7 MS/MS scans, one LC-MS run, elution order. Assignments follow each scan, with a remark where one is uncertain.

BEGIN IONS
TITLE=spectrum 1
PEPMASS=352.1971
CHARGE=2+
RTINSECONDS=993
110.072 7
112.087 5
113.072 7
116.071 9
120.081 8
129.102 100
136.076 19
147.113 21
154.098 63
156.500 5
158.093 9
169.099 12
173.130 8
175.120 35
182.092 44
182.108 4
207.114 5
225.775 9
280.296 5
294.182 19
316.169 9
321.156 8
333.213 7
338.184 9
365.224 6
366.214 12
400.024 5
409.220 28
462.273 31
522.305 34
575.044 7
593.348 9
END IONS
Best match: no peptide assigned

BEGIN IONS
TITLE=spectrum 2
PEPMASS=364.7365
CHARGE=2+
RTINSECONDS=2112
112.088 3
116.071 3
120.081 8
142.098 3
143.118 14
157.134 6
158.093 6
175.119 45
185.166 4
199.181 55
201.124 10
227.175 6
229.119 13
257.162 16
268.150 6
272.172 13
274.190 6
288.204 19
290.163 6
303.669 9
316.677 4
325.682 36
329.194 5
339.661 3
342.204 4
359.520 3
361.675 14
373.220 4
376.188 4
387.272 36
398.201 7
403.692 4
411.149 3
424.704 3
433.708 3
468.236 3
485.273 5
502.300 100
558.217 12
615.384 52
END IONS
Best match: no reliable match

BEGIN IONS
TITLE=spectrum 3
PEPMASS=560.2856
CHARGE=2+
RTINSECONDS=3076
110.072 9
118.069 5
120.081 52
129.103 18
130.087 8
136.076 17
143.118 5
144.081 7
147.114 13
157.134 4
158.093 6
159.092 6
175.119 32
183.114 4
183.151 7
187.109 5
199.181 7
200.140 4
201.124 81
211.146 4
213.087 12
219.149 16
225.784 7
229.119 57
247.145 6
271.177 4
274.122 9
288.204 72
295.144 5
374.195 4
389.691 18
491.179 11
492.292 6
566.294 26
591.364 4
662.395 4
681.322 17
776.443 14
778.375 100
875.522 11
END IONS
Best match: DLIPDYDLR
Confidence in the match: 0.95
Elemental formula: C50H78N12O17; Error: -3.7 ppm; Share of listed intensity explained: 66%; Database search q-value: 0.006
What each peak is: 136.08 immonium Y | 158.09 y1-NH3 | 175.12 y1 | 183.15 int IP-CO | 201.12 a2 | 211.15 int IP | 213.09 int PD | 229.12 b2 | 271.18 y2-NH3 | 288.20 y2 | 389.69 y6^2 | 491.18 int PDYD | 566.29 y4 | 681.32 y5 | 778.38 y6

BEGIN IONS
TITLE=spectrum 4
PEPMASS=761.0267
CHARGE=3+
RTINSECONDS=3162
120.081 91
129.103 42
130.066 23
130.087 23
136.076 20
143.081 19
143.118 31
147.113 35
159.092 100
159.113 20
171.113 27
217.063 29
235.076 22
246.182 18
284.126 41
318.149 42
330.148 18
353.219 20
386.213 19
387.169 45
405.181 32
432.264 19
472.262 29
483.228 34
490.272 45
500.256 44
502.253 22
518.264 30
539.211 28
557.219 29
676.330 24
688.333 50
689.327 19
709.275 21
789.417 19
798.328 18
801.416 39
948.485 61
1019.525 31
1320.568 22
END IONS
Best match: no confident match

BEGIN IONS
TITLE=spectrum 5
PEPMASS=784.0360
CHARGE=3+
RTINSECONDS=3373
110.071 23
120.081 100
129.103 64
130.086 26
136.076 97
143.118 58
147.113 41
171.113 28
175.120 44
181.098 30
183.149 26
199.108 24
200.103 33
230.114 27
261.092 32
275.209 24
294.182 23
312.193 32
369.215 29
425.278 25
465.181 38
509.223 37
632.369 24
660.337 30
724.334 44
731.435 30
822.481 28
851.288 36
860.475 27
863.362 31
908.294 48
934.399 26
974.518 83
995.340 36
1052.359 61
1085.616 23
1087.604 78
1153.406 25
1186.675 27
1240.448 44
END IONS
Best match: unknown

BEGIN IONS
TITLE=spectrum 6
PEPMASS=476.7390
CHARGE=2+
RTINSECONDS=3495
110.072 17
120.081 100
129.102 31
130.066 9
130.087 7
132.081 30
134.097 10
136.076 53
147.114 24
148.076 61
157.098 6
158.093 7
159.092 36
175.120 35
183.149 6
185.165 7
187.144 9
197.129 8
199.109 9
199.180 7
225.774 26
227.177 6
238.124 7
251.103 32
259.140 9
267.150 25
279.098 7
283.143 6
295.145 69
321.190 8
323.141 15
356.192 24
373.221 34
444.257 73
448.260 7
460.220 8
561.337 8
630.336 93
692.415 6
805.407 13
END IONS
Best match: no confident match

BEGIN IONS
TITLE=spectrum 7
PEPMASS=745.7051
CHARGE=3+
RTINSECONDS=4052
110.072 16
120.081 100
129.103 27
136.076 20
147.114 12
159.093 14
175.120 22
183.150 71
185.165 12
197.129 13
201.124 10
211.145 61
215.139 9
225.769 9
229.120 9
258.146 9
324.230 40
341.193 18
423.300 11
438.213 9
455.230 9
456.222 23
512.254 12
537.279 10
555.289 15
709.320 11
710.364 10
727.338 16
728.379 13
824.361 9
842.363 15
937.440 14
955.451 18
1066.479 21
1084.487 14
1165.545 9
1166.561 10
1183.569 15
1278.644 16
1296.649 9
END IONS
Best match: unknown

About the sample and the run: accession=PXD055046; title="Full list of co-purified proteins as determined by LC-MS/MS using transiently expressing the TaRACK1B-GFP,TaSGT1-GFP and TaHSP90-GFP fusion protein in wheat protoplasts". Derived from Triticum aestivum. Experimental condition: material: protoplasts; genotype: transient expression of TaSGT1-GFP; treatment: bait TaSGT1-GFP; time: 16 h after transfection; extract: immunoprecipitation eluate. Proteolysis was carried out with trypsin. For these spectra the fragmentation method was HCD.